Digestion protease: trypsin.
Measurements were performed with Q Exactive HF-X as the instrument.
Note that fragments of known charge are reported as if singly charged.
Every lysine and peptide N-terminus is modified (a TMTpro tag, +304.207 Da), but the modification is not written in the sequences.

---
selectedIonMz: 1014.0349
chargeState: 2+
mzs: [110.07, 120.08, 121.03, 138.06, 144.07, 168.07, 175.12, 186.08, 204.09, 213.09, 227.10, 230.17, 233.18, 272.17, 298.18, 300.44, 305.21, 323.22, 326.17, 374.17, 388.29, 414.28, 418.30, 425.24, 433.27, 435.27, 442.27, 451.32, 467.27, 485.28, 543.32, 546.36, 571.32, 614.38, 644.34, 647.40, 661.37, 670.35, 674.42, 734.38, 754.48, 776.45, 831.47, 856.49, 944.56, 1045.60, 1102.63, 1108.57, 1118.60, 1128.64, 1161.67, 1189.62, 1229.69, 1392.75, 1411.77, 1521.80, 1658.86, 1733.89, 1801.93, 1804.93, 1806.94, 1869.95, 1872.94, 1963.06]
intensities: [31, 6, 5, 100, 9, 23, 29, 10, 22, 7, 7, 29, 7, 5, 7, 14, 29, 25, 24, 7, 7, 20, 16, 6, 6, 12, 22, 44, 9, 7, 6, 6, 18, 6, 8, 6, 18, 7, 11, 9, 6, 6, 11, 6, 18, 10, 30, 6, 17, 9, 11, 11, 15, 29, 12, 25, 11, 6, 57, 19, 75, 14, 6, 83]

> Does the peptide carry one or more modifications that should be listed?
Yes, this peptide has oxidation on M5.

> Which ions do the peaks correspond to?
* 110.07 = immonium H
* 120.08 = immonium F
* 175.12 = y1
* 305.21 = cleaved tag
* 414.28 = a1
* 435.27 = y3
* 442.27 = b1
* 543.32 = a2
* 571.32 = b2
* 644.34 = y5-17
* 661.37 = y5
* 734.38 = b3
* 831.47 = y7
* 944.56 = y8
* 1045.60 = y9
* 1128.64 = y10-64
* 1189.62 = b8-64
* 1229.69 = y11-64
* 1392.75 = y12-64
* 1521.80 = y13-64

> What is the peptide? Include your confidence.
HEYTM[Oxidation]TLGLPEFIR [high]

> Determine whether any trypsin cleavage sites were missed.
Missed cleavages: none.